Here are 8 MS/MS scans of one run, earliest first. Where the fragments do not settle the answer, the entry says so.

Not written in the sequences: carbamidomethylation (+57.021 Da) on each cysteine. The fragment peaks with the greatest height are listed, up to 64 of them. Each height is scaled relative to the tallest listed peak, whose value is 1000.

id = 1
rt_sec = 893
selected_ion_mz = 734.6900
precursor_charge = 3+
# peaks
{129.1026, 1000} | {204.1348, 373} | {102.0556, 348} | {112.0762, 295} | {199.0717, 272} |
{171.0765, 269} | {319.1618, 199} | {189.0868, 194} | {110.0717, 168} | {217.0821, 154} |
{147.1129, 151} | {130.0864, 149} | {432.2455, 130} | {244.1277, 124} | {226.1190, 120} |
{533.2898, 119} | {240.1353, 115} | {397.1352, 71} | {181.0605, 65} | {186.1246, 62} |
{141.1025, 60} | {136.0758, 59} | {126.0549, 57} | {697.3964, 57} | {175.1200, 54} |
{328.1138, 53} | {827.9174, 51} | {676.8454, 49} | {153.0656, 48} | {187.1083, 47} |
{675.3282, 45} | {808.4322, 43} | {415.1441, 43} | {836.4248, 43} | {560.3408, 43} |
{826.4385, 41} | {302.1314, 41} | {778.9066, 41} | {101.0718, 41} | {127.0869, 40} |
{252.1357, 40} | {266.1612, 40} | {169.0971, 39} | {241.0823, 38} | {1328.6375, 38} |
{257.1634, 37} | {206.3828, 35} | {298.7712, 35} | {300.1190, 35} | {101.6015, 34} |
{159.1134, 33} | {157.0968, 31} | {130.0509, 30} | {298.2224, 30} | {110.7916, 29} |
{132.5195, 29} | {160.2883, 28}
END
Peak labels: 147.1129 is y1 +K, 204.1348 is y2 +G, 319.1618 is y3 +N(deam), 432.2455 is y4 +L, 560.3408 is y5 +K, 697.3964 is y6 +H, 826.4385 is y7 +E, 217.0821 is b2 +ES, 129.1026 is y1-18, 130.0864 is y1-17, 186.1246 is y2-18, 187.1083 is y2-17, 302.1314 is y3-17, 808.4322 is y7-18, 533.2898 is y9-17^2, 199.0717 is b2-18, 328.1138 is b3-18, 415.1441 is b4-18, 102.0556 is a1, 189.0868 is a2, 244.1277 is int(DK), 257.1634 is int(QK), 266.1612 is int(HK), 101.0718 is immonium Q, 110.0717 is immonium H
Shortlist: {"ESESVDKVMDQKEHKLN(deam)GK": "fairly high, 90%"}
Mods: deamidation on N17; Monoisotopic mass: 2201.0634 Da; Explained intensity: 66%

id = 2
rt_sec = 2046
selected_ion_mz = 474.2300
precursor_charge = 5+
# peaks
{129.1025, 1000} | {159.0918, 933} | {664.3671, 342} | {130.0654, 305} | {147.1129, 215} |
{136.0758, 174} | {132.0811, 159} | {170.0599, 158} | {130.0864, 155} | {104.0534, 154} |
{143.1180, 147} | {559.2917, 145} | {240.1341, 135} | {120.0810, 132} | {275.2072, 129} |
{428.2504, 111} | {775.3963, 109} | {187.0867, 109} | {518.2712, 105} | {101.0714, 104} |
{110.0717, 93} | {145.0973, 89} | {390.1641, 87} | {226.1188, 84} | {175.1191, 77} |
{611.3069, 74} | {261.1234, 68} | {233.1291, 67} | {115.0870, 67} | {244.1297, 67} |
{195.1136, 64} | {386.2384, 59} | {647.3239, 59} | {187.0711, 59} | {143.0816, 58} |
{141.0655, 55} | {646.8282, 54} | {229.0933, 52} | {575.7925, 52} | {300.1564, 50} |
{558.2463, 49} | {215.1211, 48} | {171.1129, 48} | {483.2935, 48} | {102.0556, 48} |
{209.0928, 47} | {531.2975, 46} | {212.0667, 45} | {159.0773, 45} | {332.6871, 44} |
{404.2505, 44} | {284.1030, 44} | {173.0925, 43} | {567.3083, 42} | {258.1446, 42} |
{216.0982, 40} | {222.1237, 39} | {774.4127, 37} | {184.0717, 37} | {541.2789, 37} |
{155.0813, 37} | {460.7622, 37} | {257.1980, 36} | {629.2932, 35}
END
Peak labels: 147.1129 is y1 +K, 275.2072 is y2 +K, 404.2505 is y3 +E, 567.3083 is y4 +Y, 664.3671 is y5 +P, 332.6871 is y5^2, 222.1237 is y5^3, 460.7622 is y7^2 +KQ, 518.2712 is y8^2 +D, 575.7925 is y9^2 +D, 611.3069 is y10^2 +A, 646.8282 is y11^2 +A, 428.2504 is b4, 559.2917 is b5 +M, 129.1025 is y1-18, 130.0864 is y1-17, 257.1980 is y2-18, 386.2384 is y3-18, 774.4127 is y6-18, 775.3963 is y6-17, 541.2789 is b5-18, 531.2975 is a5, 115.0870 is int(AA-28), 143.0816 is int(AA), 143.1180 is int(LG-28), 145.0973 is int(TA-28), 155.0813 is int(TA-18), 159.0773 is int(GE-28), 171.1129 is int(LG), 173.0925 is int(TA), 187.0711 is int(GE), 226.1188 is int(QP), 233.1291 is int(PY-28), 240.1341 is int(EK-18), 244.1297 is int(DK), 258.1446 is int(EK), 261.1234 is int(PY), 300.1564 is int(LGE), 390.1641 is int(PYE), 101.0714 is immonium Q, 102.0556 is immonium E, 104.0534 is immonium M, 136.0758 is immonium Y, 159.0918 is immonium W, 647.3239 is y11^2 13C
Shortlist: {"KLGEMWNN(deam)TAADDKQPYEKK": "low, 50%", "KLGEMWN(deam)NTAADDKQPYEKK": "low, 45%"}
The doubt is over which residue is modified.

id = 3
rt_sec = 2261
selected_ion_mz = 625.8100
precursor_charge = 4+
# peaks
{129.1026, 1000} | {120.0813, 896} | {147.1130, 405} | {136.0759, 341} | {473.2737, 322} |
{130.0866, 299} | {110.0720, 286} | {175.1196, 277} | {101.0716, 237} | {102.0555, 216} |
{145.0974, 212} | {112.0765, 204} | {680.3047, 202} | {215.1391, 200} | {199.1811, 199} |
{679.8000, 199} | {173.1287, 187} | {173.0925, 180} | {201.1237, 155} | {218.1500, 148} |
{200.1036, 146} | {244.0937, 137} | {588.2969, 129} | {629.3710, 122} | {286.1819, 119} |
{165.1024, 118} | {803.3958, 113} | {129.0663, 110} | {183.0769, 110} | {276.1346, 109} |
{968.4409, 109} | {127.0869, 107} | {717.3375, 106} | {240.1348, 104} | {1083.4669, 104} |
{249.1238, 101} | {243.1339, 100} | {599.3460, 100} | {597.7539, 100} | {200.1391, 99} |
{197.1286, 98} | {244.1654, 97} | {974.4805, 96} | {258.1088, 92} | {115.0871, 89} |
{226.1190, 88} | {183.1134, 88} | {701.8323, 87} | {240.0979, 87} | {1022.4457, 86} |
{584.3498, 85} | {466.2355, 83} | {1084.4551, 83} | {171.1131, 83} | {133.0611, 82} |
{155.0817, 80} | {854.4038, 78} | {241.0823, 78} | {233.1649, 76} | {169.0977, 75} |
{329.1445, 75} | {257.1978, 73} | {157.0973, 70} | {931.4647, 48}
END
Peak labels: 147.1130 is y1 +K, 218.1500 is y2 +A, 473.2737 is y5 +GPT, 588.2969 is y6 +D, 717.3375 is y7 +E, 854.4038 is y8 +H, 968.4409 is y9 +N, 1083.4669 is y10 +D, 679.8000 is y12^2 +FQ, 257.1978 is b2 +KK, 129.1026 is b2^2, 599.3460 is b5 +DQV, 130.0866 is y1-17, 200.1391 is y2-18, 201.1237 is y2-17, 597.7539 is y11-17^2, 127.0869 is int(GP-28), 145.0974 is int(TA-28), 155.0817 is int(GP), 173.0925 is int(TA), 200.1036 is int(AQ), 215.1391 is int(EI-28), 240.0979 is int(QE-18), 243.1339 is int(EI), 244.0937 is int(DQ), 258.1088 is int(QE), 276.1346 is int(FQ), 329.1445 is int(AQE), 101.0716 is immonium Q, 102.0555 is immonium E, 110.0720 is immonium H, 120.0813 is immonium F, 680.3047 is y12^2 13C
Shortlist: {"KKDQVTAQEIFQDNHEDGPTAK via the M+1 peak": "fairly high, 90%"}
Mods: none; Monoisotopic mass: 2498.2037 Da; Explained intensity: 65%

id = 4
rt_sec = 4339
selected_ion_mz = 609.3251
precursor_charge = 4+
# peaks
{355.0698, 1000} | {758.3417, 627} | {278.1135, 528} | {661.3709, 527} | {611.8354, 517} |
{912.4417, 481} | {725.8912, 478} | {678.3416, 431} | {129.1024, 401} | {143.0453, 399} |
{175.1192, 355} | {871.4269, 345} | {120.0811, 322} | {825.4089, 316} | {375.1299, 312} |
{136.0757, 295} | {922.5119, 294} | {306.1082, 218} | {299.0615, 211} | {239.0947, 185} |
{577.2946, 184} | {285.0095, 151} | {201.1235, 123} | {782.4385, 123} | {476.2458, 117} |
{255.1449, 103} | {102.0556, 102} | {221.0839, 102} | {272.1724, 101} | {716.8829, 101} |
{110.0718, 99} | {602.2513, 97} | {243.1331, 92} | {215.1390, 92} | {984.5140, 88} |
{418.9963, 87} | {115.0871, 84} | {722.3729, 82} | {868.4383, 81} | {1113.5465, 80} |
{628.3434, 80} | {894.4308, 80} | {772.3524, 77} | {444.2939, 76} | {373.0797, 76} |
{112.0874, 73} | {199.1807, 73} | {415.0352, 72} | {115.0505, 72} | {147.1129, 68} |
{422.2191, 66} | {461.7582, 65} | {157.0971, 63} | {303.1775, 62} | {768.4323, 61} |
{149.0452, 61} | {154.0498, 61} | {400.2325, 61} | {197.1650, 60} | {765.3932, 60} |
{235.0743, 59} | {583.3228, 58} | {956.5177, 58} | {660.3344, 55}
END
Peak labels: 175.1192 is y1 +R, 272.1724 is y2 +P, 768.4323 is y7, 922.5119 is y9 +PG, 461.7582 is y9^2, 583.3228 is y11^2 +SR, 611.8354 is y12^2 +G, 661.3709 is y13^2 +V, 725.8912 is y14^2 +E, 782.4385 is y15^2 +L, 157.0971 is b2 +GV, 400.2325 is b4 +SR, 758.3417 is b7 +NED, 871.4269 is b8 +L, 984.5140 is b9 +L, 1113.5465 is b10 +E, 255.1449 is y2-17, 716.8829 is y14-18^2, 825.4089 is b16-17^2, 129.1024 is a2, 956.5177 is a9, 102.0556 is immonium E, 112.0874 is immonium R-17
Shortlist: {"GVSRNEDLLEVGSRPGPASQLPR": "high, 99%"}
Mods: none; Monoisotopic mass: 2433.2724 Da; Explained intensity: 42%

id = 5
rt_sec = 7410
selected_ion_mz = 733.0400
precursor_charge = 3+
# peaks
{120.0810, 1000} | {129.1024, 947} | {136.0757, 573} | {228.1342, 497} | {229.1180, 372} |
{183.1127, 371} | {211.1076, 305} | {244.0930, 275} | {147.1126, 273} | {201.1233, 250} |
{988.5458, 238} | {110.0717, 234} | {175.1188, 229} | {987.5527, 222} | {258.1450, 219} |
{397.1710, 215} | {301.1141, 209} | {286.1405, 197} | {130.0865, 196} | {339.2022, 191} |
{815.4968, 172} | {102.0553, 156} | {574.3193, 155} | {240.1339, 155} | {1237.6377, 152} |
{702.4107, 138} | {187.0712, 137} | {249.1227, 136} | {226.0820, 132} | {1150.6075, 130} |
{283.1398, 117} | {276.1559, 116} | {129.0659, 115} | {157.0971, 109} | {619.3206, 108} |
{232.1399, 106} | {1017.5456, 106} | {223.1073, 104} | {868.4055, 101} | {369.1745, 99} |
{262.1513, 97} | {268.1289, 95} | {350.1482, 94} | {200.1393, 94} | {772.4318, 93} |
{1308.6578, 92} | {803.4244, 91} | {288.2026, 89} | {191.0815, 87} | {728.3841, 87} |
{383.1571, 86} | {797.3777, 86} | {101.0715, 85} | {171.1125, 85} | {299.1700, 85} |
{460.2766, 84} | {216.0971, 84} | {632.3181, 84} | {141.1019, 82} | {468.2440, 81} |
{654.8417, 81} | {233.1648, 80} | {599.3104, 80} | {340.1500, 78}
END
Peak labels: 147.1126 is y1 +K, 276.1559 is y2 +E, 460.2766 is y4 +AI, 574.3193 is y5 +N, 702.4107 is y6 +K, 815.4968 is y7 +L, 987.5527 is y9 +GD, 1150.6075 is y10 +Y, 1237.6377 is y11 +S, 619.3206 is y11^2, 654.8417 is y12^2 +A, 728.3841 is y13^2 +F, 229.1180 is b2 +LN(deam), 129.1024 is y1-18, 130.0865 is y1-17, 258.1450 is y2-18, 211.1076 is b2-18, 340.1500 is b3-18, 397.1710 is b4-18, 201.1233 is a2, 157.0971 is int(GV), 187.0712 is int(EG), 268.1289 is int(EGV-18), 286.1405 is int(EGV), 299.1700 is int(NAI), 102.0553 is immonium E, 120.0810 is immonium F, 136.0757 is immonium Y
Shortlist: {"LN(deam)EGVVEFASYGDLKNAIEK": "medium, 65%", "LNEGVVEFASYGDLKNAIEK via the M+1 peak": "very low, 35%"}
Deamidation and a 13C precursor both add about 1 Da.

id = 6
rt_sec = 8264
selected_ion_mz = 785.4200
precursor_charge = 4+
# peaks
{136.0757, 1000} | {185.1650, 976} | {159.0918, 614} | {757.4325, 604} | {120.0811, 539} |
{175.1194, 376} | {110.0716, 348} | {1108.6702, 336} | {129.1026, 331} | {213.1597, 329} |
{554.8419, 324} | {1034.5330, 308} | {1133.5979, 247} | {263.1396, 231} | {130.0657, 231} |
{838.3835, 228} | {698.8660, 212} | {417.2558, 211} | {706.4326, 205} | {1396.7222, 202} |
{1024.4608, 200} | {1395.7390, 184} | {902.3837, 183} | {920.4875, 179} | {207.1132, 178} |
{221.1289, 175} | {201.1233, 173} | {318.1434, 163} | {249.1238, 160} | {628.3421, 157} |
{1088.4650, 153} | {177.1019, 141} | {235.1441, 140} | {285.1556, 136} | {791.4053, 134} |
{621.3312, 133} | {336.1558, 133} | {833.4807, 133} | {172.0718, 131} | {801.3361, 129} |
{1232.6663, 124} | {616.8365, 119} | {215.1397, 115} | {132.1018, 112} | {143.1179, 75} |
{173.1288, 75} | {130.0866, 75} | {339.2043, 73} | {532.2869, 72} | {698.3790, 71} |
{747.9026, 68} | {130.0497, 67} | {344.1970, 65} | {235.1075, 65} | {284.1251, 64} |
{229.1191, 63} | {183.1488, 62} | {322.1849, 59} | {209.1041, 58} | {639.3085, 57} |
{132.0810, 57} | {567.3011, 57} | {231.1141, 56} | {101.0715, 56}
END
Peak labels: 175.1194 is y1 +R, 417.2558 is y3 +NK, 532.2869 is y4 +D, 757.4325 is y6 +PK, 920.4875 is y7 +Y, 1034.5330 is y8 +N, 1133.5979 is y9 +V, 567.3011 is y9^2, 1232.6663 is y10 +V, 616.8365 is y10^2, 1395.7390 is y11 +Y, 698.3790 is y11^2, 747.9026 is y12^2 +V, 213.1597 is b2 +LV, 833.4807 is b8, 322.1849 is y5-17^2, 185.1650 is a2, 172.0718 is int(GN), 201.1233 is int(VE-28), 209.1041 is int(HA), 229.1191 is int(VE), 235.1441 is int(VY-28), 263.1396 is int(VY), 284.1251 is int(APD), 285.1556 is int(GNL), 110.0716 is immonium H, 136.0757 is immonium Y, 159.0918 is immonium W
Shortlist: {"LVEGILHAPDAGWGNLVYVVNYPKDNKR via the M+1 peak": "fairly high, 85%"}
Mods: none; Monoisotopic mass: 3136.6458 Da; Explained intensity: 56%

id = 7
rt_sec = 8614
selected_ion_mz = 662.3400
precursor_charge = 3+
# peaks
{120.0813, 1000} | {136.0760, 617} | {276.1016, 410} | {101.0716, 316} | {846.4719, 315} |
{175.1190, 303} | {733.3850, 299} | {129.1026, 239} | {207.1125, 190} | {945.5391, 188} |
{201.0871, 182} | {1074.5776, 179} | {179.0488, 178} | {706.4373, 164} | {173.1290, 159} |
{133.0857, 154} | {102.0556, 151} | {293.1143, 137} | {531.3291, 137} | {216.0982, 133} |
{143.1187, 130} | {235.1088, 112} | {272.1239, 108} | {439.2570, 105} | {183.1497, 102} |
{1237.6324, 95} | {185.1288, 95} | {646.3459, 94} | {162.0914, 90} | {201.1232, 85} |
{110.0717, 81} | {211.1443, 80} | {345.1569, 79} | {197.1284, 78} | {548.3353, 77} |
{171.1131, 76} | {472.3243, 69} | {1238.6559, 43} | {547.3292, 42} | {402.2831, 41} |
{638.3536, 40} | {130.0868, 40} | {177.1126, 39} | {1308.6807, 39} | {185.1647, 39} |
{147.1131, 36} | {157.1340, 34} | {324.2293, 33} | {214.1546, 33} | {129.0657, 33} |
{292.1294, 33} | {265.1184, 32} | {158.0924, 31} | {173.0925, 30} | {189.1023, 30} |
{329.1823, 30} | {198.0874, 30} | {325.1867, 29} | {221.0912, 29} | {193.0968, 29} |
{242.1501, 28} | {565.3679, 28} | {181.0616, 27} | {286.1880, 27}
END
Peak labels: 175.1190 is y1 +R, 402.2831 is y3 +VK, 531.3291 is y4 +E, 646.3459 is y5 +D, 733.3850 is y6 +S, 846.4719 is y7 +L, 945.5391 is y8 +V, 1074.5776 is y9 +E, 1237.6324 is y10 +Y, 1308.6807 is y11 +A, 235.1088 is b2 +FS, 158.0924 is y1-17, 286.1880 is y2-17, 345.1569 is b3-18, 207.1125 is a2, 157.1340 is int(LA-28), 173.0925 is int(AE-28), 173.1290 is int(LS-28), 185.1288 is int(LA), 198.0874 is int(SQ-18), 201.0871 is int(AE), 201.1232 is int(LS), 214.1546 is int(QL-28), 216.0982 is int(SQ), 242.1501 is int(QL), 265.1184 is int(YE-28), 272.1239 is int(AEA), 293.1143 is int(YE), 329.1823 is int(SQL), 101.0716 is immonium Q, 102.0556 is immonium E, 120.0813 is immonium F, 136.0760 is immonium Y
Shortlist: {"FSQLAEAYEVLSDEVKR via the M+1 peak": "fairly high, 90%"}
Mods: none; Monoisotopic mass: 1982.9949 Da; Explained intensity: 67%

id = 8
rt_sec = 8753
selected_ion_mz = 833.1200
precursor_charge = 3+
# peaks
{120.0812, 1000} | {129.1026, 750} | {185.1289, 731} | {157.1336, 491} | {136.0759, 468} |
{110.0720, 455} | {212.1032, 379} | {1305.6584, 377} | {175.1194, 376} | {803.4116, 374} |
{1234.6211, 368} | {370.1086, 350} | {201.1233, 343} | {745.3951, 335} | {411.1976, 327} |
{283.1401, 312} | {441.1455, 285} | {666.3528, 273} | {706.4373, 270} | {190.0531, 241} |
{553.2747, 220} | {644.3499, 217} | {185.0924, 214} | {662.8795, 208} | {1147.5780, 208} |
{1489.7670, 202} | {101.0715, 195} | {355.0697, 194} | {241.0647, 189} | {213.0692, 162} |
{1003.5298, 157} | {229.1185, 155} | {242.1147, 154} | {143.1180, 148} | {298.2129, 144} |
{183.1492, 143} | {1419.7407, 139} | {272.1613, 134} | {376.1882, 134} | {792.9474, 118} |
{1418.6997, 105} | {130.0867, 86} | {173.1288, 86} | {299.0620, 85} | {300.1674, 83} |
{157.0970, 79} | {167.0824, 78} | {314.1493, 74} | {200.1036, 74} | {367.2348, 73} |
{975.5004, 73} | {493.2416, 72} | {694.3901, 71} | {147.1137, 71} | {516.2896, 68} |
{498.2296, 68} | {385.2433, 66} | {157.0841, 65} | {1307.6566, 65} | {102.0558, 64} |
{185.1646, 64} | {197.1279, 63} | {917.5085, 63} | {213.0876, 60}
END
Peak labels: 175.1194 is y1 +R, 553.2747 is y4 +YNT, 666.3528 is y5 +L, 803.4116 is y6 +H, 1003.5298 is y8 +SI, 1147.5780 is y10 +GS, 1234.6211 is y11 +S, 1305.6584 is y12 +A, 1489.7670 is y14 +AL, 745.3951 is y14^2, 185.1289 is b2 +LA, 298.2129 is b3 +L, 385.2433 is b4 +S, 367.2348 is b4-18, 157.1336 is a2, 272.1613 is int(ALS), 101.0715 is immonium Q, 110.0720 is immonium H, 136.0759 is immonium Y
Shortlist: {"LALSPN(deam)AQVLALASGSSIHLYNTR": "low, 45%", "LALSPNAQ(deam)VLALASGSSIHLYNTR": "very low, 30%", "LALSPNAQVLALASGSSIHLYNTR via the M+1 peak": "very low, 25%"}

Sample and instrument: Source organism: Homo sapiens. The digesting enzyme was trypsin. Method used for fragmentation: HCD.